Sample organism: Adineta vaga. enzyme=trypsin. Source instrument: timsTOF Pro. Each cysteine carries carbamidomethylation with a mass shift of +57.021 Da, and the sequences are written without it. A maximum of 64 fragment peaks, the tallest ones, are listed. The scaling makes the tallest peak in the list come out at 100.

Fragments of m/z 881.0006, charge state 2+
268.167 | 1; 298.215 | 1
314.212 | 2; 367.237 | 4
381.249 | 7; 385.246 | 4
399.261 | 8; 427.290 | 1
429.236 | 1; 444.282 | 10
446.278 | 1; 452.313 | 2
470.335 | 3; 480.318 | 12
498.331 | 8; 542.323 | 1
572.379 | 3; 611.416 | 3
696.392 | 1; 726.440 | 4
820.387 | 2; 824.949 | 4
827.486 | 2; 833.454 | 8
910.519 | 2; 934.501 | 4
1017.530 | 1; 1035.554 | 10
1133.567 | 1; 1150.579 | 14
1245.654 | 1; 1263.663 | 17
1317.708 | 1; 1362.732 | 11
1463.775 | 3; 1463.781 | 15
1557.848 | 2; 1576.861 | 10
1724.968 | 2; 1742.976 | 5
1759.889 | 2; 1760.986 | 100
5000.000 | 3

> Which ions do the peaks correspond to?
444.282 y4+, 572.379 y5+, 833.454 y7+, 934.501 y8+, 1035.554 y9+, 1150.579 y10+, 1263.663 y11+, 1362.732 y12+, 1463.775 y13+, 1576.861 y14+, 298.215 b3+, 399.261 b4+, 498.331 b5+, 611.416 b6+, 726.440 b7+, 827.486 b8+, 1317.708 b12+, 1017.530 y9-H2O+, 1133.567 y10-NH3+, 1245.654 y11-H2O+, 381.249 b4-H2O+, 480.318 b5-H2O+, 910.519 b9-H2O+, 470.335 a5+, 1760.986 prec+, 385.246 AITV internal, 427.290 ITVL internal, 429.236 TVLD internal

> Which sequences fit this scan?
LAITVLDTTTCKPLSK [very high, 99%]

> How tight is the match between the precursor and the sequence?
By calculation the m/z is 880.9950, which means an error of +6.4 ppm.

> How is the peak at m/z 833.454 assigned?
m/z 833.454 is y7+: the last 7 residues (TCKPLSK), charge 1+.